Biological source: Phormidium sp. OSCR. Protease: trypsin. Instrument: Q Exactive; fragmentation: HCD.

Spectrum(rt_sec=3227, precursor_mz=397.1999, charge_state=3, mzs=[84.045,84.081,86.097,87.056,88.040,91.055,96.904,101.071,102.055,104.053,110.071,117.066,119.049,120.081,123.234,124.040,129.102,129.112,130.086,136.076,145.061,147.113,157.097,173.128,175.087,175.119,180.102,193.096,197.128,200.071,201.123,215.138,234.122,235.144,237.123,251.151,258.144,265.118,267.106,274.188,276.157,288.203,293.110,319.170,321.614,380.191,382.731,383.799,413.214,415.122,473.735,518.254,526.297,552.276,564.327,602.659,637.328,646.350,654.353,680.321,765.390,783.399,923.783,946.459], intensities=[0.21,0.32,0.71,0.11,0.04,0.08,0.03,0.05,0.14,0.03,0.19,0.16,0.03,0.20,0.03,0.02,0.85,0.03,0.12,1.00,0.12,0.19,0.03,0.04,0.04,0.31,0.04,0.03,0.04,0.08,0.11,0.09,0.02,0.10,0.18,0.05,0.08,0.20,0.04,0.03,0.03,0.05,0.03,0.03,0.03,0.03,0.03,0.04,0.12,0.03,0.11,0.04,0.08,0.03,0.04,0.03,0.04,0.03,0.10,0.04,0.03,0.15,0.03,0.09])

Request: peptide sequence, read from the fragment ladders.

A precursor at m/z 397.1999 with charge 3+ means a neutral mass of 1188.578 Da.

y ladder (C-terminus first), start = water + proton (19.018):
y1 147.113: +128.095 = K
y2 276.157: +129.044 = E
y3 413.214: +137.057 = H
y4 526.297: +113.083 = L/I
y5 654.353: +128.056 = Q
y6 783.399: +129.046 = E
y7 946.459: +163.060 = Y
Subtract the last y ion from the whole peptide (MH+): 243.13 = a mass that would fit D + K, or R + S

These singly charged ions give only part of the sequence: <gap 243.13>YEQLHEK. L is written for L/I.

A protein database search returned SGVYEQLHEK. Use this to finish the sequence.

- SGV: calculated 243.122, observed 243.13
The whole peptide comes to 1188.578 Da, against 1188.578 measured.

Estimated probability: 99%
What each peak is: 84.045 imm E-H2O, 84.081 imm K-NH3, 86.097 imm L/I, 101.071 imm Q, 102.055 imm E, 110.071 imm H, 117.066 a2, 129.102 y1-H2O, 130.086 y1-NH3, 136.076 imm Y, 145.061 b2, 147.113 y1, 157.097 internal-GV, 251.151 internal-LH, 258.144 y2-H2O, 265.118 internal-YE-CO, 276.157 y2, 293.110 internal-YE, 319.170 y5-NH3(2+), 380.191 internal-LHE, 413.214 y3, 473.735 y7(2+), 526.297 y4, 637.328 y5-NH3, 654.353 y5, 765.390 y6-H2O, 783.399 y6, 946.459 y7